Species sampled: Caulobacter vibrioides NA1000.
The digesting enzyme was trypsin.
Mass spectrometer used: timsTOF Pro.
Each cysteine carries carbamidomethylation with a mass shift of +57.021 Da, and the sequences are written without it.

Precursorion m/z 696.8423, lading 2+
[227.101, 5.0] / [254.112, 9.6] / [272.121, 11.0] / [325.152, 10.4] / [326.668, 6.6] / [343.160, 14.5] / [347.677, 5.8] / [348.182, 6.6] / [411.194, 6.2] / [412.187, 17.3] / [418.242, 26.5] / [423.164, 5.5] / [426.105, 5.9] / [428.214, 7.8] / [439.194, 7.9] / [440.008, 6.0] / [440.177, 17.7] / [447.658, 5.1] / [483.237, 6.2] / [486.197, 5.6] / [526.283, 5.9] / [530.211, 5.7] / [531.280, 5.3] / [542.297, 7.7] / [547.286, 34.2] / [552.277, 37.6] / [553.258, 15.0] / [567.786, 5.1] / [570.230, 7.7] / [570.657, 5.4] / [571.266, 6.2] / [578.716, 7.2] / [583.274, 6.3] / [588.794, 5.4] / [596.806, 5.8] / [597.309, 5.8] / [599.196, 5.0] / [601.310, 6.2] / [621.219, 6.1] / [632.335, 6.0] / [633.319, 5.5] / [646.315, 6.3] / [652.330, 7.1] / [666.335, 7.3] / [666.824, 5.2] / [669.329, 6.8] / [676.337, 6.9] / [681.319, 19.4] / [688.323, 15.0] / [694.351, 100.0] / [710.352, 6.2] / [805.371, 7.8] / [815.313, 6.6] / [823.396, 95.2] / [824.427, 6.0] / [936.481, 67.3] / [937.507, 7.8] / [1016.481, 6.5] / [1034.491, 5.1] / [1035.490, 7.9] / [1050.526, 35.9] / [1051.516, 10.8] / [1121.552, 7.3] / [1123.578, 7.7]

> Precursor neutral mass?
Result 1391.670 Da; calc: (m/z − 1.00728) × 2.

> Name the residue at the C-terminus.
Arginine [R].

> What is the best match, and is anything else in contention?
#1 EAAANLEFETAAR: 0.99

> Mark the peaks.
y4+ (418.242), y5+ (547.286), y6+ (694.351), y6++ (347.677), y7+ (823.396), y8+ (936.481), y9+ (1050.526), y10+ (1121.552), y11++ (596.806), b3+ (272.121), b4+ (343.160), y6-H2O+ (676.337), y7-H2O+ (805.371), b3-H2O+ (254.112), b4-H2O+ (325.152), b5-H2O+ (439.194), b5-NH3+ (440.177), b6-H2O+ (552.277), b6-NH3+ (553.258), b7-H2O+ (681.319), parent-NH3++ (688.323), internal-ANLE (428.214), y11++ isotope (597.309)

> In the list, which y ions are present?
y4, y5, y6, y7, y8, y9, y10 and y11.

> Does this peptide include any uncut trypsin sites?
None present.

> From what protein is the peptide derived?
UvrABC system protein B (uvrB, A0A0H3CCA9), residues 685 to 697.